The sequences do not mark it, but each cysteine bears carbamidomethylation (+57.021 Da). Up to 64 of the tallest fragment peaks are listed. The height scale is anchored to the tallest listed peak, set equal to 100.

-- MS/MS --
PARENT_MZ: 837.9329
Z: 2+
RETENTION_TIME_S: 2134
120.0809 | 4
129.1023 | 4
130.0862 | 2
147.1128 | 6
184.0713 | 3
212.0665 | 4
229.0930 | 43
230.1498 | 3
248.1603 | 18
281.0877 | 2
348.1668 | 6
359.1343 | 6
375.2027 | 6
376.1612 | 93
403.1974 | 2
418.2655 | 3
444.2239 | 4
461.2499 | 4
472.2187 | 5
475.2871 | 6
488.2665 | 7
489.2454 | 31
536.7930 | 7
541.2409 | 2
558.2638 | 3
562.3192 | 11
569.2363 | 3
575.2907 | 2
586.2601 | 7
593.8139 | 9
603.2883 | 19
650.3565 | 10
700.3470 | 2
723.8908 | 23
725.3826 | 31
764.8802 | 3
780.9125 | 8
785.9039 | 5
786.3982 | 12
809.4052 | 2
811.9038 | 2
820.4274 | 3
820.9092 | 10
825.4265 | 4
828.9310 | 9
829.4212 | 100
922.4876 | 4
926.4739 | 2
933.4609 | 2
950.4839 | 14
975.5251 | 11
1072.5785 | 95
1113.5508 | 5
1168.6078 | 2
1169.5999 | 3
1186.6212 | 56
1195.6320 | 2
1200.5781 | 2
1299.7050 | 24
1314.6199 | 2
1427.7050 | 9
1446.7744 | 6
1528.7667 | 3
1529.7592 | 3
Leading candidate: NNFINPHIYSGGITK (99%)
Modifications: none; Formula: C76H115N21O22; Explained intensity: 93%; Backbone bonds with an ion: 13 of 14; Neutral mass: 1673.851 Da; Order not fixed by the main ion series: H7-I8
Fragment ions: 120.08 -> Imm-F, 129.10 -> y1-H2O+, 130.09 -> y1-NH3+, 147.11 -> y1+, 212.07 -> b2-NH3+, 229.09 -> b2+, 230.15 -> y2-H2O+, 248.16 -> y2+, 348.17 -> a3+, 359.13 -> b3-NH3+, 375.20 -> int(NFI), 376.16 -> b3+, 418.27 -> y4+, 461.25 -> a4+, 472.22 -> b4-NH3+, 475.29 -> y5+, 488.27 -> y9++, 489.25 -> b4+, 536.79 -> y10++, 562.32 -> y6+, 575.29 -> a5+, 586.26 -> b5-NH3+, 593.81 -> y11++, 603.29 -> b5+, 650.36 -> y12++, 700.35 -> b6+, 723.89 -> y13++, 725.38 -> y7+, 764.88 -> b14++, 780.91 -> y14++, 828.93 -> parent-H2O++, 829.42 -> parent-NH3++, 922.49 -> a8+, 933.46 -> b8-NH3+, 950.48 -> b8+, 975.53 -> y9+, 1072.58 -> y10+, 1113.55 -> b9+, 1168.61 -> y11-H2O+, 1169.60 -> y11-NH3+, 1186.62 -> y11+, 1200.58 -> b10+, 1299.71 -> y12+, 1314.62 -> b12+, 1427.71 -> b13+, 1446.77 -> y13+, 1528.77 -> b14+, 1529.76 -> b14+ M+1

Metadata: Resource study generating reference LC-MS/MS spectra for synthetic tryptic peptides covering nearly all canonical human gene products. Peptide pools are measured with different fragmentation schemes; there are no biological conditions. Experimental condition: run type: standard. The fragmentation method was HCD. These are synthetic peptides, not a digest.